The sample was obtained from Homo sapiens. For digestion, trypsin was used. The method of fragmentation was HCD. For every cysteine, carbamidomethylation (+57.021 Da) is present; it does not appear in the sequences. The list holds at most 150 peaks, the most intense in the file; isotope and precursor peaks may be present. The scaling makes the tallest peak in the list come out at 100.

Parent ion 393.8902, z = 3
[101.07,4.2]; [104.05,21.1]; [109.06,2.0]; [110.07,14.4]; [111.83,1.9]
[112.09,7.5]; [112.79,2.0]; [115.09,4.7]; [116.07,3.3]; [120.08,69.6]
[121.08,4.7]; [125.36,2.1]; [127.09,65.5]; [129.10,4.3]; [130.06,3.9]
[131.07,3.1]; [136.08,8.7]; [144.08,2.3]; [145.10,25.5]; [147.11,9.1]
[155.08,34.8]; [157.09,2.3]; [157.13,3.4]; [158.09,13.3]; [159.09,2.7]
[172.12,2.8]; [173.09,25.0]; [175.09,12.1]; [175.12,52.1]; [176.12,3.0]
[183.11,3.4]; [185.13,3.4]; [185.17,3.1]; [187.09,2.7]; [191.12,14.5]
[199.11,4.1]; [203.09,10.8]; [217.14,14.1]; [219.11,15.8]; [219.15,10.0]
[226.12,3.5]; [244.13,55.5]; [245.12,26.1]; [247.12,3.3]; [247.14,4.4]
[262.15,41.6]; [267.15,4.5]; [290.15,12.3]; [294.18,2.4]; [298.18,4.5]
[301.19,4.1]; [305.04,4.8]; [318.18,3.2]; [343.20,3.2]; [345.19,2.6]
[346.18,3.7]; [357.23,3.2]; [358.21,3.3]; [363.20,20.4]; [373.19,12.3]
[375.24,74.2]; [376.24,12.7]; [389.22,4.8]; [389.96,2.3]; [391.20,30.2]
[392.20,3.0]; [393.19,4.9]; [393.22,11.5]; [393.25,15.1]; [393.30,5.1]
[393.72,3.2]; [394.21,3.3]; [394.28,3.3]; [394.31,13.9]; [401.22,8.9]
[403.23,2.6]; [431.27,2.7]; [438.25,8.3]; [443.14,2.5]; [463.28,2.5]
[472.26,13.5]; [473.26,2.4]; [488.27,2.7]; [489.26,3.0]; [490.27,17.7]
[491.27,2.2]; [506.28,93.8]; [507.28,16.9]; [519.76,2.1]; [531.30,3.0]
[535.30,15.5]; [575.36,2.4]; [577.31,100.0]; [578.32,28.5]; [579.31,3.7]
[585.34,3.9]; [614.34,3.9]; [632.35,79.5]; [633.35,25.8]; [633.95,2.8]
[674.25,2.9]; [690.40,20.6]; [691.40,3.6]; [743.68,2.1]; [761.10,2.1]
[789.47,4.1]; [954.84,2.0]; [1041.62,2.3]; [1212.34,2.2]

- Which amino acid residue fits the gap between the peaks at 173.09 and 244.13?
  A gap of 71.04 fits alanine (A), residue mass 71.04.

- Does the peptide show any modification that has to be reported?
  None.

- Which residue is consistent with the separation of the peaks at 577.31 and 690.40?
  The two peaks differ by 113.09; this matches leucine or isoleucine (L/I), residue mass 113.08.

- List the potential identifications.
  #1 TAAFVLAMLSR - 99%

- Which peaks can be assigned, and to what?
  104.05 (M immonium), 112.09 (R-NH3 immonium), 120.08 (F immonium), 121.08 (F immonium M+1), 145.10 (a2), 155.08 (b2-H2O), 157.13 (int LA-CO), 158.09 (y1-NH3), 173.09 (b2), 175.09 (int AM-CO), 175.12 (y1), 176.12 (y1 M+1), 185.13 (int LA), 191.12 (int AF-CO), 203.09 (int AM), 219.11 (int AF), 219.15 (int FV-CO), 226.12 (b3-H2O), 244.13 (b3), 245.12 (y2-NH3), 247.14 (int FV), 262.15 (y2), 290.15 (int AAF), 318.18 (int AFV), 357.23 (y3-H2O), 358.21 (y3-NH3), 363.20 (a4), 373.19 (b4-H2O), 375.24 (y3), 376.24 (y3 M+1), 389.22 (int AAFV), 391.20 (b4), 392.20 (b4 M+1), 431.27 (int AFVL), 472.26 (b5-H2O), 473.26 (b5-H2O M+1), 488.27 (y4-H2O), 490.27 (b5), 491.27 (b5 M+1), 506.28 (y4), 507.28 (y4 M+1), 531.30 (y10-NH3++), 577.31 (y5), 578.32 (y5 M+1), 585.34 (b6-H2O), 690.40 (y6), 691.40 (y6 M+1), 789.47 (y7)

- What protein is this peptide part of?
  ATP-dependent RNA helicase DDX19A (DDX19A, Q9NUU7), residues 144 to 154; the same sequence is also encoded elsewhere (other genes: 1).

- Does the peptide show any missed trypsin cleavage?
  No missed sites.

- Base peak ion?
  The annotation at m/z 577.31 is y5, which stands for the last 5 residues (AMLSR), charge 1+.